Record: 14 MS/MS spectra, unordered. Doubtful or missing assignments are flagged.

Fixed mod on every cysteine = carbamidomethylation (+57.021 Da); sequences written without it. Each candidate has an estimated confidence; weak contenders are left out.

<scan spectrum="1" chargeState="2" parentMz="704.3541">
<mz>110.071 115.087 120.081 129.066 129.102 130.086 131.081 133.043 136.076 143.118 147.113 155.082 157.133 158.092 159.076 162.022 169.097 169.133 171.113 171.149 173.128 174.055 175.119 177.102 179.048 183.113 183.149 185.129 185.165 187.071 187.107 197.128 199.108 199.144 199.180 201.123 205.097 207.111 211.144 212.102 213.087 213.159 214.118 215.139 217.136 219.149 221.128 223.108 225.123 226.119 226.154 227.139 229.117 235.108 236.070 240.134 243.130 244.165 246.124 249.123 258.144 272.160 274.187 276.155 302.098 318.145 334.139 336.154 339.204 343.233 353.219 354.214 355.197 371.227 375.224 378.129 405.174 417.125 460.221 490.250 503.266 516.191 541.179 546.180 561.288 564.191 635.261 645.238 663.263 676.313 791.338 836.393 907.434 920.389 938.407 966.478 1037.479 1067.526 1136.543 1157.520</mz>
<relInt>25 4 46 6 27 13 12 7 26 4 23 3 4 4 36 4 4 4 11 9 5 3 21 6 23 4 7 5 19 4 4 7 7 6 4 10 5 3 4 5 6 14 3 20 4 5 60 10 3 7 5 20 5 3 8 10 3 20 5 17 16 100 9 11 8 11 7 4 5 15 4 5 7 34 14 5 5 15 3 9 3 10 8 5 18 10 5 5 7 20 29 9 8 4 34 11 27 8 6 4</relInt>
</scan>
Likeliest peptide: SALVVFN[+0.9840]DADVEK 0.99
PTMs: deamidation on N7
Molecular formula: C62H98N14O23
Precursor error: +0.5 ppm
Ions assigned: b3+ 272.160, immonium F 120.081, b2+ 159.076, y8+ 938.407, b4+ 371.227, y7+ 791.338, y1-H2O+ 129.102, y9+ 1037.479, y1+ 147.113, y6+ 676.313, a3+ 244.165, internal LV-CO 185.165, y5+ 561.288, y2-H2O+ 258.144, a4+ 343.233, internal N[+0.9840]DAD 417.125, internal LV 213.159, y3+ 375.224, y1-NH3+ 130.086, a2+ 131.081, y2+ 276.155, internal VE-CO 201.123, y4+ 490.250, internal VV-CO 171.149, internal N[+0.9840]DA 302.098, internal VV 199.144, y10+ 1136.543, internal VE 229.117, internal AL 185.129, internal FN[+0.9840]D 378.129, internal DA 187.071, b4-H2O+ 353.219, internal AL-CO 157.133, y8-H2O+ 920.389

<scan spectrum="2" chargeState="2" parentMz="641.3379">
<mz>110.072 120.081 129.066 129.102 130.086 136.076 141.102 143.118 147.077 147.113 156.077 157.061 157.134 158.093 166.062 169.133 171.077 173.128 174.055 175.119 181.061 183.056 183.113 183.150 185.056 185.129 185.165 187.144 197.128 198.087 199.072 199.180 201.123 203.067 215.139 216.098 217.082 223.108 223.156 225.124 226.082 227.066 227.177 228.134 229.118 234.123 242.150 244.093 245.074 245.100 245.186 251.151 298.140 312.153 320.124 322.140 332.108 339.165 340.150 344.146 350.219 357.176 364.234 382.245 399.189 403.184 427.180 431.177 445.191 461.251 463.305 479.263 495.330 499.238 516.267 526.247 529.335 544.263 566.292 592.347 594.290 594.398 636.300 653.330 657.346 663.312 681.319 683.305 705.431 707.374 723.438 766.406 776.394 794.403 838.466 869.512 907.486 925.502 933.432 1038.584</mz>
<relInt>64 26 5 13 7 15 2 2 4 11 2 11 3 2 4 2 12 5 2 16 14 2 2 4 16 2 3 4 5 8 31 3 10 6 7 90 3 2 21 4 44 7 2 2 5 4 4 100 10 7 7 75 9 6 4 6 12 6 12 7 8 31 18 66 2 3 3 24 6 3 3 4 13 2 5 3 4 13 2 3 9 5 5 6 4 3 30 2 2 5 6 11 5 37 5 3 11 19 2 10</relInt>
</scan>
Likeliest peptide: NELSDEVIHLL 0.99
PTMs: none
Molecular formula: C56H92N14O20
Precursor error: +0.0 ppm
Cleavage: one end was not made by the enzyme
Ions assigned: b2+ 244.093, a2+ 216.098, internal IH 251.151, y3+ 382.245, immonium H 110.072, b2-H2O+ 226.082, b3+ 357.176, internal SDEV 431.177, internal IH-CO 223.156, y8+ 925.502, y3-H2O+ 364.234, internal SD-H2O 185.056, y4+ 495.330, internal SDE 332.108, b3-NH3+ 340.150, y8-H2O+ 907.486, y9+ 1038.584, internal LS 201.123, internal VIH 350.219, internal DEV 344.146, y2+ 245.186, b2-NH3+ 227.066, y6+ 723.438, internal SD 203.067, b3-H2O+ 339.165, internal ELSD 445.191, internal LS-CO 173.128, y5+ 594.398, y7+ 838.466, internal EV 229.118, internal EVIH 479.263, b4-NH3+ 427.180, internal VIHL 463.305, internal LS-H2O 183.113, y6-H2O+ 705.431, y2-H2O+ 227.177

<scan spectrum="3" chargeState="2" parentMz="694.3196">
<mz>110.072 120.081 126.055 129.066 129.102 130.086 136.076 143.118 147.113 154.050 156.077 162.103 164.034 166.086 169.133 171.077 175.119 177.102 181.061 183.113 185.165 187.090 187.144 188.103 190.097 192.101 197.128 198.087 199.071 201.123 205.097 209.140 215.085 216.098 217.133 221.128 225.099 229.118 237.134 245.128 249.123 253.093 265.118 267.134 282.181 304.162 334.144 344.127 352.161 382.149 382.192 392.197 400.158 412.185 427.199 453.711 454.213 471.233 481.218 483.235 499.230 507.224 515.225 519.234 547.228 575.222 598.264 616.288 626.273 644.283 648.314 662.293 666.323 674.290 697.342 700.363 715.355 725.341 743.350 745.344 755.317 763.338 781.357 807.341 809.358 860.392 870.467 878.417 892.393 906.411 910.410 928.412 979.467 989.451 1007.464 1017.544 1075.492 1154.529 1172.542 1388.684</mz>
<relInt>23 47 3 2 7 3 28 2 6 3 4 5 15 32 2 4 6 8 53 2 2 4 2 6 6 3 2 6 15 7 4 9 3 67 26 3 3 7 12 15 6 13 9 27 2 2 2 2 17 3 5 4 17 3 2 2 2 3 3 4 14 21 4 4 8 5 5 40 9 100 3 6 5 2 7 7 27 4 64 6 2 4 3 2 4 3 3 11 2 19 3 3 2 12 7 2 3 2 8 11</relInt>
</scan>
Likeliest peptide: SQPFFDHVYTF 0.99
PTMs: none
Molecular formula: C68H86N14O18
Precursor error: +0.1 ppm
Cleavage: one end was not made by the enzyme
Ions assigned: internal PFFDH 644.283, b2+ 216.098, internal PFFDHV 743.350, immonium F 120.081, y1+ 166.086, immonium Y 136.076, y2+ 267.134, immonium H 110.072, internal PFFD 507.224, internal DHV 352.161, internal FDH 400.158, b2-NH3+ 199.071, internal FDHV 499.230, internal FFDH 547.228, y9+ 1172.542, y2-H2O+ 249.123, b2-H2O+ 198.087, a2+ 188.103, y5+ 666.323, internal PFF 392.197, internal DHVY 515.225, y6-H2O+ 763.338, y7-H2O+ 910.410, y8+ 1075.492, y3-H2O+ 412.185, y5-H2O+ 648.314, y7+ 928.412, y6+ 781.357, y9-H2O+ 1154.529

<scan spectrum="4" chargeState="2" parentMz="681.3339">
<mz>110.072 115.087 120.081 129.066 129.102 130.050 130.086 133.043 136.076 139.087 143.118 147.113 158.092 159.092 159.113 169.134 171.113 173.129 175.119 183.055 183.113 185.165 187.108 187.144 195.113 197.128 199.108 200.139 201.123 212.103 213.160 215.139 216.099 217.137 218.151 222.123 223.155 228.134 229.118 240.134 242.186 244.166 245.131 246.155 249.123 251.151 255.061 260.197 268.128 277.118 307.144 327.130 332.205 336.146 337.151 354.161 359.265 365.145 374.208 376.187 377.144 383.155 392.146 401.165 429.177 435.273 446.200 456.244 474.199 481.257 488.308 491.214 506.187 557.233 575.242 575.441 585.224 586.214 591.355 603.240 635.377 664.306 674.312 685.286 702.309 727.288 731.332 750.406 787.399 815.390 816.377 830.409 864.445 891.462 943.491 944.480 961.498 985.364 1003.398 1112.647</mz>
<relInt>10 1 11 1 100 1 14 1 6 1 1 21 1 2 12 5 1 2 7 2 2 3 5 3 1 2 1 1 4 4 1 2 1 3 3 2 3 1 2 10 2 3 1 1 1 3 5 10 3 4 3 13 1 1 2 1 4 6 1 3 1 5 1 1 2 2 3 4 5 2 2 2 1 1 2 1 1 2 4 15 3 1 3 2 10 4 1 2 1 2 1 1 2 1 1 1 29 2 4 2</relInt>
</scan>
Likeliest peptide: [+27.9949]-DEKPNDFEVLK 0.80 / none of these 0.20
Ions assigned: y1-H2O+ 129.102, y8+ 961.498, y1+ 147.113, internal PNDFE 603.240, y1-NH3+ 130.086, internal PND 327.130, immonium F 120.081, y2+ 260.197, internal PNDFEV 702.309, b2-H2O+ 255.061, internal PNDF 474.199, b3-H2O+ 383.155, b6+ 727.288, y3+ 359.265, b8+ 1003.398, y5+ 635.377, internal FEV 376.187, y2-H2O+ 242.186, y4+ 488.308, y7+ 864.445, internal DFEV 491.214, y6+ 750.406, y8++ 481.257, internal DFE 392.146, internal NDFE 506.187, b3+ 401.165, y8-NH3+ 944.480, y8-H2O+ 943.491, internal NDF 377.144

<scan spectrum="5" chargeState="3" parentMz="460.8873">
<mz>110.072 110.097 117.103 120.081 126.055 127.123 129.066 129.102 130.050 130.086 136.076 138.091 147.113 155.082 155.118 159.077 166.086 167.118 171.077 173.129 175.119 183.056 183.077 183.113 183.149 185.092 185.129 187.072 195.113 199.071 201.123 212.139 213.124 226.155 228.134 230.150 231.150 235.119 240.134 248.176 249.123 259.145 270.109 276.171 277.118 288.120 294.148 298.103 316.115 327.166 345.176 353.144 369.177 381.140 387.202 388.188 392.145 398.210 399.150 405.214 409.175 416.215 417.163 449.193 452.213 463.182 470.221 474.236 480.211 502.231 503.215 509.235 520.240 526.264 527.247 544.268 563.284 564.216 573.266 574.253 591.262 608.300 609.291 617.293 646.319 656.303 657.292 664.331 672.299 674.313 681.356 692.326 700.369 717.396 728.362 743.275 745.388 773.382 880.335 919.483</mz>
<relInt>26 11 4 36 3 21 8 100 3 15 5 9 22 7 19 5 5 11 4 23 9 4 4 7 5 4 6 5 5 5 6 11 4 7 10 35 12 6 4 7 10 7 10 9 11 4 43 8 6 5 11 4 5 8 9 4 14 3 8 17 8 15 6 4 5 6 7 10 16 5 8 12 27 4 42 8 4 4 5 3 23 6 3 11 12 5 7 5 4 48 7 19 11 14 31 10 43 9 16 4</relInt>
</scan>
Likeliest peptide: unassigned

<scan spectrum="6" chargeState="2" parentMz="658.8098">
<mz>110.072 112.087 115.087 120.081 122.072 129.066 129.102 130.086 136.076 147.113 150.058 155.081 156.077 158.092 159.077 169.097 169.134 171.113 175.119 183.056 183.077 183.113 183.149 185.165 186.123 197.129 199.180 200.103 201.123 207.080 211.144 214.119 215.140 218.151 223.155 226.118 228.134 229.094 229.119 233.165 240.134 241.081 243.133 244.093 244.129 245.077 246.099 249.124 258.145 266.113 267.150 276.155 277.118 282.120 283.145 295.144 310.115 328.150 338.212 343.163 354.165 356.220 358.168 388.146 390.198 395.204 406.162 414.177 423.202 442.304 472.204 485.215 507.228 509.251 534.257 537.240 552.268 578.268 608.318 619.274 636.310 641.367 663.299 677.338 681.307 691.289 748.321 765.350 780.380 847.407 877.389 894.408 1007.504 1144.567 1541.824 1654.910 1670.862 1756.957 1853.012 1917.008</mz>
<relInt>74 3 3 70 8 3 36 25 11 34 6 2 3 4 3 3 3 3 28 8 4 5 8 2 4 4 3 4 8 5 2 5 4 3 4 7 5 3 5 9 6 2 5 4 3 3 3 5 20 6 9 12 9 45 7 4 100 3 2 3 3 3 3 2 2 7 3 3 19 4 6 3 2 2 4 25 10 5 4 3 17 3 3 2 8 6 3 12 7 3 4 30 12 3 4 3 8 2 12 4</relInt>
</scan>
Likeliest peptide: [+27.9949]-SGHINVEEFEK 0.90
PTMs: formylation on the N-terminus
Molecular formula: C57H85N15O21
Precursor error: +0.5 ppm
Ions assigned: b3+ 310.115, immonium H 110.072, immonium F 120.081, a3+ 282.120, y1-H2O+ 129.102, y1+ 147.113, b8+ 894.408, y1-NH3+ 130.086, b5+ 537.240, y2-H2O+ 258.145, b4+ 423.202, b6+ 636.310, y8+ 1007.504, b7+ 765.350, y2+ 276.155, y4+ 552.268, internal EF 277.118, y5+ 681.307, internal VE-CO 201.123, a4+ 395.204, y6+ 780.380, internal NVEE 472.204, internal NV 214.119, internal IN 228.134, internal EF-CO 249.124, internal VE 229.119, y4-H2O+ 534.257, a6+ 608.318, internal NV-CO 186.123, y7-NH3+ 877.389, internal NVE 343.163, y5-H2O+ 663.299, internal EEF 406.162, y9+ 1144.567, b6-NH3+ 619.274, b7-NH3+ 748.321

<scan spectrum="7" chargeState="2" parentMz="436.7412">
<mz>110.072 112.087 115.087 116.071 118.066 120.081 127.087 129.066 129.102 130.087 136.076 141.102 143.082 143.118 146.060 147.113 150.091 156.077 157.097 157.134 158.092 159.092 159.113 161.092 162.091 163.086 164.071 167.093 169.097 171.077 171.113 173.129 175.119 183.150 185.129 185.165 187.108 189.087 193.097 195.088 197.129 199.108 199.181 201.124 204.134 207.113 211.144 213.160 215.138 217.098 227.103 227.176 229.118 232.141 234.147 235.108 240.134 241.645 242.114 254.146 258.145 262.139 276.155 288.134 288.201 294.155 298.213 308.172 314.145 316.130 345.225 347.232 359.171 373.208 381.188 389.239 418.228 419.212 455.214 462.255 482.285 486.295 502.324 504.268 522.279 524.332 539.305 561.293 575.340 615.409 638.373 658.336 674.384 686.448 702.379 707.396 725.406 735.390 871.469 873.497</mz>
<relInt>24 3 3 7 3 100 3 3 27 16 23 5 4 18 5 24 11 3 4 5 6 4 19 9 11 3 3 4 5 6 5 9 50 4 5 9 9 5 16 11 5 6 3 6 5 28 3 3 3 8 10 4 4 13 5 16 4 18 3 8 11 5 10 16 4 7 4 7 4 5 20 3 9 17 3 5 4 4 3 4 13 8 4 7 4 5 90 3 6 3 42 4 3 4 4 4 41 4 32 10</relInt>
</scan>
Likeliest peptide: FSVGHLGR 0.99
PTMs: none
Molecular formula: C39H61N13O10
Precursor error: +1.6 ppm
Cleavage: one end was not made by the enzyme
Ions assigned: immonium F 120.081, y5+ 539.305, y1+ 175.119, y6+ 638.373, y7+ 725.406, a2+ 207.113, internal VG-CO 129.102, immonium H 110.072, y3+ 345.225, internal SV-CO 159.113, y4++ 241.645, internal LG-CO 143.118, b2+ 235.108, y2+ 232.141, y4+ 482.285, internal GH 195.088, internal SV 187.108, b2-H2O+ 217.098, internal VGH 294.155, internal GHL 308.172, y1-NH3+ 158.092, internal LG 171.113, internal SV-H2O 169.097, y7-H2O+ 707.396, y5-NH3+ 522.279, internal VG 157.097, internal GH-CO 167.093, immonium R-NH3 112.087, internal SVGH 381.188

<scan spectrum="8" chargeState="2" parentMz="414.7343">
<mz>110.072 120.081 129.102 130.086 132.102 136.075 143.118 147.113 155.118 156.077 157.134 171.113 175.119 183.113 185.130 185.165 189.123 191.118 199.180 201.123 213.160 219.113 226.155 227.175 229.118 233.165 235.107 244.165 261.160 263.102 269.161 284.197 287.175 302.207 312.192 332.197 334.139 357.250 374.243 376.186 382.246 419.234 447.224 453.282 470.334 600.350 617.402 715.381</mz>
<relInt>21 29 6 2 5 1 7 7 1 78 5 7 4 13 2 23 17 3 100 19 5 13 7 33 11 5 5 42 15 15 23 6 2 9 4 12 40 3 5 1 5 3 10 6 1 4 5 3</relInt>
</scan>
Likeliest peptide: IDFALIH 0.35 / IDFAIIH 0.30 / IDFALLH 0.30
Mass alone cannot separate the I and L versions.
Ions assigned under the best match: y1+ 156.077, internal DFA 334.139, immonium F 120.081, y2+ 269.161, immonium H 110.072, a2+ 201.123, internal FAL 332.197, b2+ 229.118, b4+ 447.224, y4+ 453.282, y3+ 382.246, y5+ 600.350, y6+ 715.381, b3+ 376.186

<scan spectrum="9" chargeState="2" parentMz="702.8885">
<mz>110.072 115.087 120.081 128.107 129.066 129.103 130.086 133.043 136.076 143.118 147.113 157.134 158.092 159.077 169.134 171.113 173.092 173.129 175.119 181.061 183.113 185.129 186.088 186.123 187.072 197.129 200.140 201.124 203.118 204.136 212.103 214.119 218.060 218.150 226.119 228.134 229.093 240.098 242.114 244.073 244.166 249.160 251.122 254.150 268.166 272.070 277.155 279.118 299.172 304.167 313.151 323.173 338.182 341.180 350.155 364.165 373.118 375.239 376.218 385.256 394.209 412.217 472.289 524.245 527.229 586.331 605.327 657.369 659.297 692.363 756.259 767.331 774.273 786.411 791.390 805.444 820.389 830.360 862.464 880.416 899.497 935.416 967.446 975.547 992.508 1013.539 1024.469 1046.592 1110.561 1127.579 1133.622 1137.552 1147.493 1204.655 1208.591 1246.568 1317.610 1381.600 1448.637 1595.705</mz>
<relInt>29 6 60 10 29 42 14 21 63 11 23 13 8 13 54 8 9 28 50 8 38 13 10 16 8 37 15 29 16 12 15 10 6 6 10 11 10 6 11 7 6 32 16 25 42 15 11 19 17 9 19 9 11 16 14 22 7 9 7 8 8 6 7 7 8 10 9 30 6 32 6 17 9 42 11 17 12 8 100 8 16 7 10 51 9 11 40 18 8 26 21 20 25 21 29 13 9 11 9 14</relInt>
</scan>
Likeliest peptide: VTASALGLSTETVR 0.99
PTMs: none
Molecular formula: C59H105N17O22
Precursor error: +0.3 ppm
Cleavage: one end was not made by the enzyme
Ions assigned: y8+ 862.464, y9+ 975.547, y1+ 175.119, b2-H2O+ 183.113, y6+ 692.363, b2+ 201.124, a2+ 173.129, b3-H2O+ 254.150, y11+ 1133.622, y12+ 1204.655, y10+ 1046.592, y7+ 805.444, b4-H2O+ 341.180, y3+ 375.239, y5+ 605.327, y1-NH3+ 158.092, b5-H2O+ 412.217, a3+ 244.166

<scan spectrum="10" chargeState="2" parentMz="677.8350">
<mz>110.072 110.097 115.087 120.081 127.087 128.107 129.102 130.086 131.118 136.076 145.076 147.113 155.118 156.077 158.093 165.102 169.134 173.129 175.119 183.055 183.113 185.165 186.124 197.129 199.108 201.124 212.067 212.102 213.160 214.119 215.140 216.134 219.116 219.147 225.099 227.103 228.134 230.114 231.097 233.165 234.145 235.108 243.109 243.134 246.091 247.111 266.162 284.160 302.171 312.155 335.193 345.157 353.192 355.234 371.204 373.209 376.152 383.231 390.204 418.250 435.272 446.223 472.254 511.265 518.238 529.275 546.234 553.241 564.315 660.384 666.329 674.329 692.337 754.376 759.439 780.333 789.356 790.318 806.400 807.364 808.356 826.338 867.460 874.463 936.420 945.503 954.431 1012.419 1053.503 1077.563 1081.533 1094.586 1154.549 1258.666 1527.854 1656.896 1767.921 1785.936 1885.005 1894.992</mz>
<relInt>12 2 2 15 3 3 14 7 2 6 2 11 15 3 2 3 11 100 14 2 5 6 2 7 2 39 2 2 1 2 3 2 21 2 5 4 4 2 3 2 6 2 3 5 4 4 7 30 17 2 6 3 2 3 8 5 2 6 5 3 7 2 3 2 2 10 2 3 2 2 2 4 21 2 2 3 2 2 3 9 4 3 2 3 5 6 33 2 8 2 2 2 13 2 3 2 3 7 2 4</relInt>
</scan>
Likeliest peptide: SITVFDYGTSHK 0.98
PTMs: none
Molecular formula: C61H91N15O20
Precursor error: -0.8 ppm
Cleavage: one end was not made by the enzyme
Ions assigned: a2+ 173.129, b2+ 201.124, y8+ 954.431, b3-H2O+ 284.160, y6+ 692.337, b3+ 302.171, immonium F 120.081, y1-H2O+ 129.102, y10+ 1154.549, immonium H 110.072, y1+ 147.113, y5+ 529.275, y7+ 807.364, y9+ 1053.503, y3+ 371.204, internal IT-H2O 197.129, y2-H2O+ 266.162, y1-NH3+ 130.086, immonium Y 136.076, b4-H2O+ 383.231, b2-H2O+ 183.113, internal SH 225.099, y8-H2O+ 936.420, y6-H2O+ 674.329, internal IT 215.140, y4+ 472.254, y5-H2O+ 511.265, y3-H2O+ 353.192, y7-H2O+ 789.356

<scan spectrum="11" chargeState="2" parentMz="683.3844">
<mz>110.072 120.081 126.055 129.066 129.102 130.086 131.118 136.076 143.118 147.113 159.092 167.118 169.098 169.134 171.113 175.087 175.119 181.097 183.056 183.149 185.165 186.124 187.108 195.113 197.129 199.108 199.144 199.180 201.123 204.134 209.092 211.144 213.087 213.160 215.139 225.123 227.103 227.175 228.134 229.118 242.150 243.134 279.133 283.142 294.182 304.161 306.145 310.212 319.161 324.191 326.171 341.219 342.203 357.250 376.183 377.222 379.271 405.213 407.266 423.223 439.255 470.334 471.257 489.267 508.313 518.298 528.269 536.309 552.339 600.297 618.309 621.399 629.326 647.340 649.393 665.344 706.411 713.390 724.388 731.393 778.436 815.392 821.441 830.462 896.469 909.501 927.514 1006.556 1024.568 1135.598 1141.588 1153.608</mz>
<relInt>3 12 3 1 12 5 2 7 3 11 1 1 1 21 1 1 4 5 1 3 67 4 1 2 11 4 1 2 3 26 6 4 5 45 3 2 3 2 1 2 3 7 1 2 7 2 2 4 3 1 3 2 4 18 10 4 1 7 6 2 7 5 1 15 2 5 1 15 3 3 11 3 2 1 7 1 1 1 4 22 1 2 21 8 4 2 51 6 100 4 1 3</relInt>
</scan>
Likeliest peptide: VLEPPVLEIGN[+0.9840]GK 0.99
PTMs: deamidation on N11
Molecular formula: C62H104N14O20
Precursor error: -0.6 ppm
Ions assigned: y10+ 1024.568, a2+ 185.165, y9+ 927.514, b2+ 213.160, y2+ 204.134, y7+ 731.393, internal PV-CO 169.134, y5+ 489.267, b5+ 536.309, y1-H2O+ 129.102, y6+ 618.309, internal PV 197.129, y1+ 147.113, y4+ 376.183, y8+ 830.462, internal PPV 294.182, b4+ 439.255, internal PPVLEI 649.393, internal LE 243.134, internal EP-H2O 209.092, internal PPVL 407.266, y10-H2O+ 1006.556, y1-NH3+ 130.086, b5-H2O+ 518.298, y2-H2O+ 186.124, b3+ 342.203, internal EP-CO 199.108, internal PVL 310.212, y11-H2O+ 1135.598, y6-H2O+ 600.297, y3+ 319.161, internal LE-CO 215.139, y11+ 1153.608, internal PVLEI 552.339, internal EP 227.103, internal IG-CO 143.118, internal PP 195.113, a5+ 508.313, internal LE-H2O 225.123, y9-H2O+ 909.501, internal EPPV 423.223, y2-NH3+ 187.108, internal IG 171.113, b3-H2O+ 324.191, internal PP-CO 167.118, y7-H2O+ 713.390

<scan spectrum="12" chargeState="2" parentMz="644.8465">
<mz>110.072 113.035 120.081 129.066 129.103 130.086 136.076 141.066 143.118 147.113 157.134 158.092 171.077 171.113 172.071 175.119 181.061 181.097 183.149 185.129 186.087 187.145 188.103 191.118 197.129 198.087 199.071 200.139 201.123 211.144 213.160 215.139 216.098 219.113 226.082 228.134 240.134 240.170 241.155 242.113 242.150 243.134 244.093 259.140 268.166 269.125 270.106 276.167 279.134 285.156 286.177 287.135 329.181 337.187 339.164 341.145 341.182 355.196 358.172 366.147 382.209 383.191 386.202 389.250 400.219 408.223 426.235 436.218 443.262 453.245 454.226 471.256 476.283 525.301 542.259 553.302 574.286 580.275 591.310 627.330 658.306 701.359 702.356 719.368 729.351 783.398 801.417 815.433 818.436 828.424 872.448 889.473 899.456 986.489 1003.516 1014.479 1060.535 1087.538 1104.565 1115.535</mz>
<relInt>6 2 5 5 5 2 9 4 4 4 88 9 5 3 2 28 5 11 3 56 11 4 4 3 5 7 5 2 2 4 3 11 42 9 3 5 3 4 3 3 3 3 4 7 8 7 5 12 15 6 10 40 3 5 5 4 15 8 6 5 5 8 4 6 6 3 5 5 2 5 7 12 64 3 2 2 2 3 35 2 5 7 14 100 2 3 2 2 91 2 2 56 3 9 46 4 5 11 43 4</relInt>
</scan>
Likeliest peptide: ALTNAVQDSLTR 0.99
PTMs: none
Molecular formula: C53H93N17O20
Precursor error: +0.1 ppm
Cleavage: one end was not made by the enzyme
Ions assigned: y6+ 719.368, y7+ 818.436, a2+ 157.134, y4+ 476.283, b2+ 185.129, y8+ 889.473, y9+ 1003.516, y10+ 1104.565, internal TN 216.098, internal TNA 287.135, y5+ 591.310, y1+ 175.119, b5+ 471.256, y2+ 276.167, internal NA 186.087, internal LT 215.139, y10-NH3+ 1087.538, b3+ 286.177, y1-NH3+ 158.092, y9-NH3+ 986.489, b4-NH3+ 383.191, b3-H2O+ 268.166, y2-NH3+ 259.140, internal TN-H2O 198.087, y6-H2O+ 701.359, b5-NH3+ 454.226, internal TNA-H2O 269.125, y3+ 389.250, internal NAV 285.156, b4+ 400.219, b4-H2O+ 382.209, b5-H2O+ 453.245, internal VQ 228.134, internal LT-H2O 197.129, internal AV-CO 143.118, internal TN-CO 188.103, internal QD 244.093, internal TNAV 386.202, internal LT-CO 187.145, internal LTN 329.181, internal AV 171.113, y5-NH3+ 574.286, internal VQ-CO 200.139, internal SL 201.123, b6-NH3+ 553.302, y7-NH3+ 801.417, a5+ 443.262, y8-NH3+ 872.448

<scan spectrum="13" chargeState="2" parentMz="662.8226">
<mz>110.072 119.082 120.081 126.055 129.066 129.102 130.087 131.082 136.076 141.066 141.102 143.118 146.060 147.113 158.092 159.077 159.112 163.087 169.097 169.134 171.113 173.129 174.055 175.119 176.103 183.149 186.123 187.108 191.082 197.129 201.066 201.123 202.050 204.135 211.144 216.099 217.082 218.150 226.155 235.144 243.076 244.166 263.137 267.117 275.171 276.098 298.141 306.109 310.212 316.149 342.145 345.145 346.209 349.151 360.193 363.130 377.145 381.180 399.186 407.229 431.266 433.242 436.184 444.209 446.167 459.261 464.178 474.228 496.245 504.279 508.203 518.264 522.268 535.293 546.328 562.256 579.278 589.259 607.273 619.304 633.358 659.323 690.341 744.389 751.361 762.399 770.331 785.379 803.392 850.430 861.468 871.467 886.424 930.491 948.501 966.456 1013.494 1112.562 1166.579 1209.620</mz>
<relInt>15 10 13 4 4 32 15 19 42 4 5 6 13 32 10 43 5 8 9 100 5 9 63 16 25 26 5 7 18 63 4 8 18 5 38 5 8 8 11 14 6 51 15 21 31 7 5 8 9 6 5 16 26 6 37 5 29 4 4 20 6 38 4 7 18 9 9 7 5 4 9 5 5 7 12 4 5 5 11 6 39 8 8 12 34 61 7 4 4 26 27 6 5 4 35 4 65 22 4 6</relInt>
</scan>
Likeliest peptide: TGW[+31.9898]SVESLSAGAK 0.90
PTMs: dioxidation on W3
Molecular formula: C56H89N15O22
Precursor error: -0.0 ppm
Ions assigned: y8+ 762.399, b2+ 159.077, y7+ 633.358, y5+ 433.242, y10+ 948.501, y1-H2O+ 129.102, y1+ 147.113, y3+ 275.171, b3+ 377.145, y9+ 861.468, y4+ 346.209, a2+ 131.082, b4-H2O+ 446.167, y1-NH3+ 130.087, y8-H2O+ 744.389, y6+ 546.328, b4+ 464.178, y2-NH3+ 201.123, y2+ 218.150, a3+ 349.151, internal SVE 316.149, internal SVE-H2O 298.141, internal SAG 216.099, internal GW[+31.9898]S 363.130, y10-H2O+ 930.491, a4+ 436.184, y11+ 1166.579, b2-H2O+ 141.066

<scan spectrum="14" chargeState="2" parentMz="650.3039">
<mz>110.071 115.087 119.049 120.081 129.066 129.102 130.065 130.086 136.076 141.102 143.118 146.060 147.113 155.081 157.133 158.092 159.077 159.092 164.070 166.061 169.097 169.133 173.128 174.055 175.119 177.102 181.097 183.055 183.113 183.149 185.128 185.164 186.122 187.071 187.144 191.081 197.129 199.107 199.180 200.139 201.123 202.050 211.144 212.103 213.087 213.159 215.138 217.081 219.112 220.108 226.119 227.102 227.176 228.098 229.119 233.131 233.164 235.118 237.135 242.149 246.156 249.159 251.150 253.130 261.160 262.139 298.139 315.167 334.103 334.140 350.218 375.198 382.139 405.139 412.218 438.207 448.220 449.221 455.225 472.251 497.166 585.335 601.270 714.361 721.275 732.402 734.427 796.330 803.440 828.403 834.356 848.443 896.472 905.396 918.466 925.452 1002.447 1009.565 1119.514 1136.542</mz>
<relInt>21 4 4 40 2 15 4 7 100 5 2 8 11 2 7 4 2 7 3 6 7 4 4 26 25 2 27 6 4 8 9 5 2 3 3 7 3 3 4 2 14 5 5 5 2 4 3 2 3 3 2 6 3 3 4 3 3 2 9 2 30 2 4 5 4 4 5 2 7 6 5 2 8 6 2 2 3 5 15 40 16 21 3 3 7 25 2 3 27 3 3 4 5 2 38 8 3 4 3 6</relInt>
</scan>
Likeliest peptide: YW[+31.9898]DAFLPEAR 0.90
PTMs: dioxidation on W2
Molecular formula: C61H82N14O18
Precursor error: +0.1 ppm
Ions assigned: immonium Y 136.076, y4+ 472.251, immonium F 120.081, y8+ 918.466, y2+ 246.156, y7+ 803.440, y1+ 175.119, y6+ 732.402, y5+ 585.335, b3+ 497.166, y4-NH3+ 455.225, internal LP-CO 183.149, b2+ 382.139, internal W[+31.9898]D 334.103, immonium W 159.092, internal W[+31.9898]DA 405.139, internal DAF 334.140, internal PE 227.102, y9+ 1136.542, internal LP 211.144, internal PEA 298.139, internal FL 261.160, y1-NH3+ 158.092, y9-NH3+ 1119.514, internal AF 219.112, internal DA 187.071, internal FL-CO 233.164, internal PE-CO 199.107, internal DA-CO 159.077, y3+ 375.198

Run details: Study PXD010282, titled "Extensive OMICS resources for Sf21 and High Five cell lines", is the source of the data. The study covers Spodoptera frugiperda and Trichoplusia ni. Digest: trypsin. Fragments with a clear isotope pattern were recalculated as singly charged ions.